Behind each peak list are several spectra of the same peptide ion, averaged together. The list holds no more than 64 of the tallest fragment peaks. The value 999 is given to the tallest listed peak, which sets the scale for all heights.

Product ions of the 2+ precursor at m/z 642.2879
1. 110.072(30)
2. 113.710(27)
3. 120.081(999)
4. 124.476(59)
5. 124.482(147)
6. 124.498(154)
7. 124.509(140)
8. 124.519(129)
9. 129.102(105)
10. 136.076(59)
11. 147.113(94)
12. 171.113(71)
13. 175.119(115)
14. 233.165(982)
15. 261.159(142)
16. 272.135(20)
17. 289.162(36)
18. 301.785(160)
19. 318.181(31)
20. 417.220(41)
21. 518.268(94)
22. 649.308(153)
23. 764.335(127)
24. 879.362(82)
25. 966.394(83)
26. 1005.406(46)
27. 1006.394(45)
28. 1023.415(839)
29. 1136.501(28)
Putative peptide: FIGSDDMTQNR
Estimated probability: 0.99
Modified residues: none | Molecular formula: C52H82N16O20S | Monoisotopic mass: 1282.5612 Da | Intensity explained: 78% | Bond coverage: 10 of 10 | Protein's organism: Escherichia coli
Fragment assignments:
- F immonium, 120.081
- IG internal, 171.113
- y1, 175.119
- a2, 233.165
- b2, 261.159
- y2-NH3, 272.135
- y2, 289.162
- b3, 318.181
- y3, 417.220
- y4, 518.268
- y5, 649.308
- y6, 764.335
- y7, 879.362
- y8, 966.394
- y9-H2O, 1005.406
- y9-NH3, 1006.394
- y9, 1023.415
- y10, 1136.501

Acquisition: The sample analysed here came from Escherichia coli. Spectra were acquired by HCD fragmentation.